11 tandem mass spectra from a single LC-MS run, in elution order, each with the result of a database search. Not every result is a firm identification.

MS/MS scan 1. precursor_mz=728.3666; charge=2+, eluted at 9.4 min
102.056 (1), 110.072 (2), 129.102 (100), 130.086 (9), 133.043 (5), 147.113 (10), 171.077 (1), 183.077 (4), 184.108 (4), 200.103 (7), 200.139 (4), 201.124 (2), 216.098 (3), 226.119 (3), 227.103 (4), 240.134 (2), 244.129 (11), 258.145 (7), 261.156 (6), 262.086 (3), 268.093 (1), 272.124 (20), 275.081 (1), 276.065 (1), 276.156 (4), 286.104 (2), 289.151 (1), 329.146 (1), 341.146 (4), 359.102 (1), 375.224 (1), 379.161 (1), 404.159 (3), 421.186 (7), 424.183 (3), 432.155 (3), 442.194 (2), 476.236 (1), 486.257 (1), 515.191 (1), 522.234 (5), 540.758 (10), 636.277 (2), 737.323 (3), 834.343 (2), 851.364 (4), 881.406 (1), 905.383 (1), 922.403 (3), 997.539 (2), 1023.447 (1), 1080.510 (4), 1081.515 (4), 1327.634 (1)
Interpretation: AQEEHRTVEVEK picked at isotope +1
Certainty: 99%
Not ruled out: -
Marked peaks: Imm-E (102.06); Imm-H (110.07); y1-H2O (129.10); y1-NH3 (130.09); y1 (147.11); b2-NH3 (183.08); b2 (200.10); y2-H2O (258.15); y2 (276.16); b3 (329.15); y3 (375.22); b8++ (476.24); y4-H2O (486.26); b9++ (540.76); y8 (997.54); b9 (1080.51); b9 13C (1081.52)

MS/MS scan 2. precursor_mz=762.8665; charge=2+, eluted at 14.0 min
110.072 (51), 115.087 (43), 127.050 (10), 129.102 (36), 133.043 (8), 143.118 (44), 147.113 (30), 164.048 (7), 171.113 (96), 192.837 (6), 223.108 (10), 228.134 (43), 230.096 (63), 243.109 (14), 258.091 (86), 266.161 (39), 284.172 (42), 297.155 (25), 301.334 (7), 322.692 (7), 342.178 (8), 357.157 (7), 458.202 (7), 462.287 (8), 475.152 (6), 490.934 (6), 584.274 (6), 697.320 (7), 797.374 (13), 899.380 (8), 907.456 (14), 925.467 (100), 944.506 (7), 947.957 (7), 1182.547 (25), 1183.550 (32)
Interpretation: VAGNPC[Carbamidomethyl]PIC[Carbamidomethyl]RDHK picked at isotope +1
Certainty: 99%
Not ruled out: -
Marked peaks: Imm-H (110.07); y1-H2O (129.10); Imm-C(cam) (133.04); a2 (143.12); y1 (147.11); b2 (171.11); b3 (228.13); internal PC[Carbamidomethyl]-CO (230.10); internal AGN (243.11); internal PC[Carbamidomethyl] (258.09); y2-H2O (266.16); y2 (284.17); b4 (342.18); y5-H2O (697.32); y7-H2O (907.46); y7 (925.47); y9 (1182.55); y9 13C (1183.55)

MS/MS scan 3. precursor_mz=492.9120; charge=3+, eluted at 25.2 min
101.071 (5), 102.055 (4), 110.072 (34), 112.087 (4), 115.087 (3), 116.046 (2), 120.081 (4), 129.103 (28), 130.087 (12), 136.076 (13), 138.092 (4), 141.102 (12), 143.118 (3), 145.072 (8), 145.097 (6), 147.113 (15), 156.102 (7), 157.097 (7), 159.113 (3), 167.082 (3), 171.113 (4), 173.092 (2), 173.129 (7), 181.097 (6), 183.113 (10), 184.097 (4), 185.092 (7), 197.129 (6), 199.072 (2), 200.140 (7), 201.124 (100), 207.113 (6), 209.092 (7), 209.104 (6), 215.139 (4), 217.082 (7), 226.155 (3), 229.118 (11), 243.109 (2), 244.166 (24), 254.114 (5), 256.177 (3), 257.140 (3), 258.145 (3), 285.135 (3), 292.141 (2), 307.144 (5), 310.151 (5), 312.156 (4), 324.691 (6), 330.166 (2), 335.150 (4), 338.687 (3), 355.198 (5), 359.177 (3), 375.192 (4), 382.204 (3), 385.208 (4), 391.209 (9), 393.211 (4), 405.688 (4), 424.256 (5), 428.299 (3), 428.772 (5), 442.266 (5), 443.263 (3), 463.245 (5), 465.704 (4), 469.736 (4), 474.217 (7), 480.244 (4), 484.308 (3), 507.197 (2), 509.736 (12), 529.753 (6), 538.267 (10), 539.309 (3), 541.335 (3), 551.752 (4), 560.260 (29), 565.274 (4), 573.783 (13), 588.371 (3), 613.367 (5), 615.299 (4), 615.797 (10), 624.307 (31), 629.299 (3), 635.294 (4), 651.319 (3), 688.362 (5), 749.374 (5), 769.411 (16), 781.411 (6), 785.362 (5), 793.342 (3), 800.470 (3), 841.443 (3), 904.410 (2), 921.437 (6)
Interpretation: DLTAHFRGDRC[Carbamidomethyl]K picked at isotope +1
Certainty: 99%
Not ruled out: -
Marked peaks: Imm-H (110.07); Imm-R-NH3 (112.09); Imm-F (120.08); y1-H2O (129.10); y1-NH3 (130.09); internal TA-CO (145.10); y1 (147.11); internal TA (173.09); internal LT-H2O (197.13); a2 (201.12); internal AH (209.10); internal LT (215.14); b2 (229.12); internal HF-CO (257.14); internal HF (285.14); internal TAH-H2O (292.14); y2 (307.14); internal TAH (310.15); b3-H2O (312.16); b3 (330.17); y3 (463.25); y7++ (469.74); y8-NH3++ (529.75); b5 (538.27); y4-H2O (560.26); y9-NH3++ (565.27); y9++ (573.78); y10-H2O++ (615.30); y10-NH3++ (615.80); y10++ (624.31); y5 (635.29); y7-NH3 (921.44)

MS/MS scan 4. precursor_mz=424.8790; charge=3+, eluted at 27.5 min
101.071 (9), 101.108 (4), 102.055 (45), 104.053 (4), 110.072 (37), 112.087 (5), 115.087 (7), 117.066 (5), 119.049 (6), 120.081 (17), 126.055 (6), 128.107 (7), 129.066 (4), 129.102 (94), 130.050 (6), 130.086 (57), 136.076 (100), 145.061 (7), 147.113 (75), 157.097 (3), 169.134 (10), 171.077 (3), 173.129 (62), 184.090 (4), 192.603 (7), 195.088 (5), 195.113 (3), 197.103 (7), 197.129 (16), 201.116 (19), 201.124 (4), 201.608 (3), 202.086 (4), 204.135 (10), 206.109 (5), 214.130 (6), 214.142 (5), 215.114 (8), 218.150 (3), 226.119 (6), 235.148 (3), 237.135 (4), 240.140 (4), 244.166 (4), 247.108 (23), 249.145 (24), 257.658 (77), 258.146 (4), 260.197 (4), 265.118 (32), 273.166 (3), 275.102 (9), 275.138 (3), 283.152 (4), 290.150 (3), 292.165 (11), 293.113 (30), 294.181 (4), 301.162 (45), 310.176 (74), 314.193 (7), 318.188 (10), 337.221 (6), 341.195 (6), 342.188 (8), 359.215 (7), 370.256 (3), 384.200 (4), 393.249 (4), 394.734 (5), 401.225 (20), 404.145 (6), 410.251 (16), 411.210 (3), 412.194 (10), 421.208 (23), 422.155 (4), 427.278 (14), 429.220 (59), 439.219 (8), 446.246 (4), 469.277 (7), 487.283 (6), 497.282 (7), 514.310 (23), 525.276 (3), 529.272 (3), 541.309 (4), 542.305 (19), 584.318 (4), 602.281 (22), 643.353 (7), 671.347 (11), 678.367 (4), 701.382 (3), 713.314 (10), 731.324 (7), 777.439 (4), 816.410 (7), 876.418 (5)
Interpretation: SGRQIEYEYK
Certainty: 99%
Not ruled out: -
Marked peaks: Imm-Q (101.07); Imm-K (101.11); Imm-E (102.06); Imm-R-NH3 (112.09); a2 (117.07); y1-H2O (129.10); y1-NH3 (130.09); Imm-Y (136.08); b2 (145.06); y1 (147.11); b4-H2O++ (206.11); b4++ (215.11); a3 (273.17); b3-H2O (283.15); y2-H2O (292.17); b3 (301.16); y2 (310.18); internal GRQ (342.19); a4 (401.23); internal EYE-H2O (404.15); b4-H2O (411.21); b4-NH3 (412.19); y3-H2O (421.21); internal EYE (422.16); b4 (429.22); y3 (439.22); a5 (514.31); b5-NH3 (525.28); b5 (542.31); y4 (602.28); a6 (643.35); b6 (671.35); y5-H2O (713.31); y5 (731.32)

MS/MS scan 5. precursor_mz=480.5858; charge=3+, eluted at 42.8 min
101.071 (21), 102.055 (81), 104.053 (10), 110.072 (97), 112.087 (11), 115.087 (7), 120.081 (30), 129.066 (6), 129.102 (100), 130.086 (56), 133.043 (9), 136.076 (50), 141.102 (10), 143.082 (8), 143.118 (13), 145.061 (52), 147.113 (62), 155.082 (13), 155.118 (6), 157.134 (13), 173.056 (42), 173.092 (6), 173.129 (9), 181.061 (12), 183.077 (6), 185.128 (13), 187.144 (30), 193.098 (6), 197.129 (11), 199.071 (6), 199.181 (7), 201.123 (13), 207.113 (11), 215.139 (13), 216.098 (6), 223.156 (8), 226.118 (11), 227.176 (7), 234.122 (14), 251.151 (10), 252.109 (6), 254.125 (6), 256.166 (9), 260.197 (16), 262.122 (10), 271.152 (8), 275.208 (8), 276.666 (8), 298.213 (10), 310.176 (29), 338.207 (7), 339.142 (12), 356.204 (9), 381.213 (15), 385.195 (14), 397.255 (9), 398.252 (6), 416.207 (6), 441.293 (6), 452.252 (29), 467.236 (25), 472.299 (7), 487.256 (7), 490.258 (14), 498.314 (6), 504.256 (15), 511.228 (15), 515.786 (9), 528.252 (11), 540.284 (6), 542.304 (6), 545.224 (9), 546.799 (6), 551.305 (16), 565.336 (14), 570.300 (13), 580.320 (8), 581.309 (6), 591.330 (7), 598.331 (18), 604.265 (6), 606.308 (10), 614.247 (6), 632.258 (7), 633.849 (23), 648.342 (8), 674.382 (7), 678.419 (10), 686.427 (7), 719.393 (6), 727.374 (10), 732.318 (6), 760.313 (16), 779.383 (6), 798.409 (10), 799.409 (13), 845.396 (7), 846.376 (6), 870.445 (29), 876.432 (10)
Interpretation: NRNC[Carbamidomethyl]SQLIAAYK picked at isotope +2
Certainty: 90%
Not ruled out: -
Marked peaks: Imm-Q (101.07); Imm-R-NH3 (112.09); y1-H2O (129.10); y1-NH3 (130.09); Imm-C(cam) (133.04); Imm-Y (136.08); y1 (147.11); b3++ (193.10); b2-NH3 (254.13); internal IAA (256.17); b2 (271.15); internal LIA (298.21); y2 (310.18); y3 (381.21); b3 (385.20); y4 (452.25); b4 (545.22); y5 (565.34); a5 (604.27); b5-H2O (614.25); b5 (632.26); y6 (678.42); a6 (732.32); b6 (760.31)

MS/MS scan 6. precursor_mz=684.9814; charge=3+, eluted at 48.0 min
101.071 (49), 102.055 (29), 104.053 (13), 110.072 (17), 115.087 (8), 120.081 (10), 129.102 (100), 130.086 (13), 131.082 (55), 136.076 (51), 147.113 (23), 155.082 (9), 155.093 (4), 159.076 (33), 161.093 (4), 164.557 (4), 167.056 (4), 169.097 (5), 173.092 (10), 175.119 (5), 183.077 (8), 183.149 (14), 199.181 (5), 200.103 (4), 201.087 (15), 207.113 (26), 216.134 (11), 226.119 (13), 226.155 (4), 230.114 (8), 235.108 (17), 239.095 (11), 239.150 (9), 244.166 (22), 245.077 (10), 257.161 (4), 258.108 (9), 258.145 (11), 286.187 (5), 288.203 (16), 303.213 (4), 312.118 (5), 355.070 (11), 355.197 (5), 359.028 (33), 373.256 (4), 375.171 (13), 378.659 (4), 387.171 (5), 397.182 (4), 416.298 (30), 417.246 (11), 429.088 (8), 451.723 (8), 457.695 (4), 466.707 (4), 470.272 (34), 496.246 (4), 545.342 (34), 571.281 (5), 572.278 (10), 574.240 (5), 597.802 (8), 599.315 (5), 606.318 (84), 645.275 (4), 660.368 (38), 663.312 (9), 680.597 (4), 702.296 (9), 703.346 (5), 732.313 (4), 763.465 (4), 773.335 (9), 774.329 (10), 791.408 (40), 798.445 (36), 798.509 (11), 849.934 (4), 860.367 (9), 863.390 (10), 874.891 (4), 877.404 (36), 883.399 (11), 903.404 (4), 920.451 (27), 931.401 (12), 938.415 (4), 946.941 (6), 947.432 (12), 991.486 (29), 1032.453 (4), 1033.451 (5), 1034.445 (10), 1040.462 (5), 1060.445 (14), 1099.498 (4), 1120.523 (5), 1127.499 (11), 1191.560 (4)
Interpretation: SAQERC[Carbamidomethyl]QAEAEMDEIRK picked at isotope +2
Certainty: 99%
Not ruled out: -
Marked peaks: Imm-Q (101.07); Imm-E (102.06); Imm-M (104.05); y1-H2O (129.10); y1-NH3 (130.09); a2 (131.08); y1 (147.11); b2 (159.08); y2-NH3 (286.19); y2 (303.21); y3 (416.30); y7-H2O++ (451.72); b8-NH3++ (457.70); y8++ (496.25); y4 (545.34); b5 (572.28); internal QERC[Carbamidomethyl] (574.24); y5 (660.37); b6 (732.31); y6 (791.41); b7 (860.37); a8 (903.40); y7 (920.45); b8 (931.40); y15-NH3++ (938.42); y15++ (946.94); y8 (991.49); a9 (1032.45); a9 13C (1033.45); a9 13C2 (1034.45); b9 (1060.45); y9 (1120.52); y10 (1191.56)

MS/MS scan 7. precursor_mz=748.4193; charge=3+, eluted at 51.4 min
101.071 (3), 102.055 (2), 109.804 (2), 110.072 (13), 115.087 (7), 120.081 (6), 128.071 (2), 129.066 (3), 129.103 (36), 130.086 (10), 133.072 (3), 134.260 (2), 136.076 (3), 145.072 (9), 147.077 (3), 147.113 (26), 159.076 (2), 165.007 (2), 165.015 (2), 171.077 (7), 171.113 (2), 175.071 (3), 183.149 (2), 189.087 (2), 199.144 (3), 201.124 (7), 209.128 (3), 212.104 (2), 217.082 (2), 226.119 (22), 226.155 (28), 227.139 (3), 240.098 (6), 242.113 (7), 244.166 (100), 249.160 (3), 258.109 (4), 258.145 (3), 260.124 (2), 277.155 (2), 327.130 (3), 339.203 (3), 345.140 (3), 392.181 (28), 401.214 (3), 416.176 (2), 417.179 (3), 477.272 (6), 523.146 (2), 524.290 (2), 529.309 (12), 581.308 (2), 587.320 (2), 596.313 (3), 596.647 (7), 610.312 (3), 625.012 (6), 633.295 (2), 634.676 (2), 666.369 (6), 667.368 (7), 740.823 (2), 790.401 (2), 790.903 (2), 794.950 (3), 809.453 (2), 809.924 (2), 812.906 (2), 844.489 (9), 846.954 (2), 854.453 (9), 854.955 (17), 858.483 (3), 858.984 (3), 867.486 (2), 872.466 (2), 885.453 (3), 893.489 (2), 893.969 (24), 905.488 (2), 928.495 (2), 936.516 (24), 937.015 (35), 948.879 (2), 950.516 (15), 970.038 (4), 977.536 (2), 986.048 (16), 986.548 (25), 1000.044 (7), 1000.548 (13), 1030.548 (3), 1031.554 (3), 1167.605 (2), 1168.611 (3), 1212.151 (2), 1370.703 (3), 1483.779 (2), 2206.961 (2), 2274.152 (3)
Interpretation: APDNRETLGHKPRVTNIVPK picked at isotope +1
Certainty: 85%
Not ruled out: -
Marked peaks: Imm-E (102.06); Imm-H (110.07); y1-H2O (129.10); y1-NH3 (130.09); y1 (147.11); y2-H2O (226.16); y2-NH3 (227.14); y2 (244.17); internal PDN (327.13); b11++ (610.31); b16-NH3++ (885.45); b16++ (893.97); b17++ (950.52); b18++ (1000.04); b18++ 13C (1000.55)

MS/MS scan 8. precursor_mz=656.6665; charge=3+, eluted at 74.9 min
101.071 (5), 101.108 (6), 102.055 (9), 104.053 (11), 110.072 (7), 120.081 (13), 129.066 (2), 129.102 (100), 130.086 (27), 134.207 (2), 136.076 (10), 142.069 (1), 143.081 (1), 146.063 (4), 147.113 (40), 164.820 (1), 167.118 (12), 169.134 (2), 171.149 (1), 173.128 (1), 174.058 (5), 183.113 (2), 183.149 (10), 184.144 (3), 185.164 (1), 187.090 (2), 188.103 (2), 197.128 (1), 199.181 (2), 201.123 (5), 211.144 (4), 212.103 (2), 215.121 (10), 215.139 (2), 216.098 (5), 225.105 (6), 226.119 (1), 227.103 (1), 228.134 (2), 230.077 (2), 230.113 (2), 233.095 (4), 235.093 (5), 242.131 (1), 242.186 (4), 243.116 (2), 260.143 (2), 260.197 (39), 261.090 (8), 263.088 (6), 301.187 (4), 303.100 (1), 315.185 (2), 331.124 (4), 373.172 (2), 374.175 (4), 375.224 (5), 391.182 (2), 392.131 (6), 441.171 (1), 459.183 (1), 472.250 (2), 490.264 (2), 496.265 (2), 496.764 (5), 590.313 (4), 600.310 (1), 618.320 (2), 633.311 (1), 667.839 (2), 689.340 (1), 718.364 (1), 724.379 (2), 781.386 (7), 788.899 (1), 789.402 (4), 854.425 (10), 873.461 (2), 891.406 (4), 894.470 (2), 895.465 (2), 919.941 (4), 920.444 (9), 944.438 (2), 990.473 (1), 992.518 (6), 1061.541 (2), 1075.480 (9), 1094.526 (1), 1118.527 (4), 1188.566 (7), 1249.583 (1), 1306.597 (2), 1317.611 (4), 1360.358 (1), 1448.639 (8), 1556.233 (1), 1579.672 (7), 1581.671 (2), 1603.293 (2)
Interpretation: KMMEIMTREVQTNDLK picked at isotope +1
Certainty: 99%
Not ruled out: -
Marked peaks: Imm-Q (101.07); a1 (101.11); Imm-E (102.06); Imm-M (104.05); y1-H2O (129.10); y1-NH3 (130.09); y1 (147.11); b3-H2O++ (187.09); b2-H2O (242.13); y2-H2O (242.19); b2-NH3 (243.12); b2 (260.14); y2 (260.20); internal TND (331.12); b3-H2O (373.17); internal MEI (374.18); y3 (375.22); b3 (391.18); internal MME (392.13); internal QTND (459.18); y5 (590.31); b5 (633.31); y11++ (667.84); b11++ (689.34); y6 (718.36); y12++ (724.38); y13++ (788.90); y13++ 13C (789.40); y14++ (854.43); y15++ (919.94); y15++ 13C (920.44)

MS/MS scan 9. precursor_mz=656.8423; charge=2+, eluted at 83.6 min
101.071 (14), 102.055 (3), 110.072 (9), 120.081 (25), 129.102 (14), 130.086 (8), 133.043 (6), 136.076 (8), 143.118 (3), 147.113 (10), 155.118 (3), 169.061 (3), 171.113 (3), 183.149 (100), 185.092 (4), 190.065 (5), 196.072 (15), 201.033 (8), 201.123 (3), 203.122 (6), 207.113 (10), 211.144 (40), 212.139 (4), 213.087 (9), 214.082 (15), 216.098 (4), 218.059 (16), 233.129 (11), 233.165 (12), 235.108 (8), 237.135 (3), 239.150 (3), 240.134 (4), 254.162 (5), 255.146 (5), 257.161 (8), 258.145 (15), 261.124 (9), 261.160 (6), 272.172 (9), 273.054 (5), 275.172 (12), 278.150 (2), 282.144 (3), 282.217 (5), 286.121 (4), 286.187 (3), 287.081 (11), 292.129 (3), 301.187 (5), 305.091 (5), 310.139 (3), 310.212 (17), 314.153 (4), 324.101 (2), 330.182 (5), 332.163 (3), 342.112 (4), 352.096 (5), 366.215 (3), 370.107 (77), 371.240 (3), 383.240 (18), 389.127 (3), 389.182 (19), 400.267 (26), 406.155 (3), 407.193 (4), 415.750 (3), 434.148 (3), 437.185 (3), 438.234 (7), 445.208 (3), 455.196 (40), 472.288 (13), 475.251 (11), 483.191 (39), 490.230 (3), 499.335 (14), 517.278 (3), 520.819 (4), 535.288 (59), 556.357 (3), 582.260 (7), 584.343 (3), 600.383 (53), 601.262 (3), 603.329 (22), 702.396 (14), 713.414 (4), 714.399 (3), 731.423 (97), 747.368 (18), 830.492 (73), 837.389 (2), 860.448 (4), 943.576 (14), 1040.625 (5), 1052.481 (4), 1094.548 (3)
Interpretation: C[Pyro-carbamidomethyl]EPIVMTVPRK
Certainty: 75%
Not ruled out: -
Marked peaks: Imm-E (102.06); y1-H2O (129.10); y1-NH3 (130.09); y1 (147.11); b2 (273.05); y2-NH3 (286.19); internal PIV (310.21); internal VMT-H2O (314.15); internal VMT (332.16); a3 (342.11); b3-H2O (352.10); y6++ (366.22); b3 (370.11); y3-NH3 (383.24); y3 (400.27); y7++ (415.75); a4 (455.20); y8++ (472.29); b4 (483.19); y4 (499.34); y9++ (520.82); b5 (582.26); y5 (600.38); y6-H2O (713.41); y6-NH3 (714.40); y6 (731.42); y7 (830.49); y8 (943.58); y9 (1040.63)

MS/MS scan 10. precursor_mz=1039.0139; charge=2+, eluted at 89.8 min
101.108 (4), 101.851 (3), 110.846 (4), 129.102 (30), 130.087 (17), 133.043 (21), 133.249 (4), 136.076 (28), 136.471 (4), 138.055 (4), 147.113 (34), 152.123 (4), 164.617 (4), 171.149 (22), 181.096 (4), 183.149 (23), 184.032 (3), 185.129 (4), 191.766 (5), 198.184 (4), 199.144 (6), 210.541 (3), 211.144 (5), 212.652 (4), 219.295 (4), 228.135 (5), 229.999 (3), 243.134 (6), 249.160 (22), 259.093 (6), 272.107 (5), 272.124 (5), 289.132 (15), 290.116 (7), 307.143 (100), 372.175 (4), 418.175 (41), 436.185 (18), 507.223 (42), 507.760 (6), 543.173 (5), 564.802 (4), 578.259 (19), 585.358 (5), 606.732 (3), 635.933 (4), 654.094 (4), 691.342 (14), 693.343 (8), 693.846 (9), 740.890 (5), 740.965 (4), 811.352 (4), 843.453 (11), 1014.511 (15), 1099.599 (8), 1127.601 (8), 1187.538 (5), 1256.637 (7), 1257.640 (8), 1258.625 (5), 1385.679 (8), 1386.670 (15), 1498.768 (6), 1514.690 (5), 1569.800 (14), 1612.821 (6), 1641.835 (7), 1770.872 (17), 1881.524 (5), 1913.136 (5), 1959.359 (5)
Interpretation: VVGC[Carbamidomethyl]ARTVGNIEELAAEC[Carbamidomethyl]K picked at isotope +1
Certainty: 99%
Not ruled out: -
Marked peaks: Imm-K (101.11); y1-H2O (129.10); y1-NH3 (130.09); Imm-C(cam) (133.04); y1 (147.11); a2 (171.15); internal LA (185.13); b2 (199.14); internal NI (228.14); internal IE (243.13); internal EE (259.09); internal AAE (272.12); y2-H2O (289.13); y2-NH3 (290.12); y2 (307.14); internal IEE (372.18); y3-H2O (418.18); y3 (436.19); y4 (507.22); b10++ (507.76); y5 (578.26); y6 (691.34); b13++ (693.34); b13++ 13C (693.85); b14-H2O++ (740.89); b8 (843.45); b10 (1014.51); a11 (1099.60); b11 (1127.60); b12 (1256.64); b12 13C (1257.64); b13 (1385.68); b13 13C (1386.67); b14 (1498.77); b15 (1569.80)

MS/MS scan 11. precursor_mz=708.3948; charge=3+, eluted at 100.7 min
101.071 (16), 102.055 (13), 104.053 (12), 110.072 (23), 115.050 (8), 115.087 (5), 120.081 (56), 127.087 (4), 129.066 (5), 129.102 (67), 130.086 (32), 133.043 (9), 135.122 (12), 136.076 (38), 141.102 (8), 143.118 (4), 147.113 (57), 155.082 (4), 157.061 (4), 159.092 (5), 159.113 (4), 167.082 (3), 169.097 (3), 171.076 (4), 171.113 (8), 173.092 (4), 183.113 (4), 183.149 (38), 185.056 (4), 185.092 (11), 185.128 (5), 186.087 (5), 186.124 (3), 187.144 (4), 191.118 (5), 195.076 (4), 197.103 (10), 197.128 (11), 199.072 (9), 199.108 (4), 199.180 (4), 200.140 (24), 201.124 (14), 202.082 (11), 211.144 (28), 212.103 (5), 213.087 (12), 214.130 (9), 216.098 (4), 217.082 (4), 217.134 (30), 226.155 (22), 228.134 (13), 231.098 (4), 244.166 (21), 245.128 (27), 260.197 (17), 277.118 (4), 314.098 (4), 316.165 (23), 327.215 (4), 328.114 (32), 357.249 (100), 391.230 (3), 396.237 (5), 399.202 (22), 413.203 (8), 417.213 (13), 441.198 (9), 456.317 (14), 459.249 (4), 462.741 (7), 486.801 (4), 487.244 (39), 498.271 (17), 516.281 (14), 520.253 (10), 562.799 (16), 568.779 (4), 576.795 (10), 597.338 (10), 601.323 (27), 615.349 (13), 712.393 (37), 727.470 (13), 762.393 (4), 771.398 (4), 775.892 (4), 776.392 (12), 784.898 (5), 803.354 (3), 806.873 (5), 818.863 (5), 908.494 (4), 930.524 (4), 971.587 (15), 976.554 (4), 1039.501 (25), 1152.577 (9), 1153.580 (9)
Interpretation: GRIC[Carbamidomethyl]PKPDDLPFATVVPLK
Certainty: 99%
Not ruled out: -
Marked peaks: Imm-F (120.08); y1-H2O (129.10); y1-NH3 (130.09); Imm-C(cam) (133.04); y1 (147.11); b2-NH3 (197.10); b2 (214.13); y2 (260.20); internal PFA (316.17); b3 (327.22); internal PDD (328.11); y3 (357.25); internal PFAT (417.21); internal PDDL (441.20); y4 (456.32); a4 (459.25); b8++ (462.74); b4 (487.24); internal PFATV (516.28); b9++ (520.25); b10++ (576.80); internal PFATVV (615.35); b6 (712.39); y7 (727.47); b14-H2O++ (775.89); b14-NH3++ (776.39); b14++ (784.90); y9 (971.59); b9 (1039.50); b10 (1152.58); b10 13C (1153.58)

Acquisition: Sample organism: Mus musculus. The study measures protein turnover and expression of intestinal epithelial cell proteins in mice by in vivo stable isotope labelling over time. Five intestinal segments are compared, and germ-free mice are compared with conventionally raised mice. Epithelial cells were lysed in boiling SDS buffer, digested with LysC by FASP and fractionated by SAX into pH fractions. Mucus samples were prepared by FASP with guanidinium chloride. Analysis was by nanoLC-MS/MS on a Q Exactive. Recorded for this sample: fraction: SAX fraction pH 11. Fragmentation type: HCD.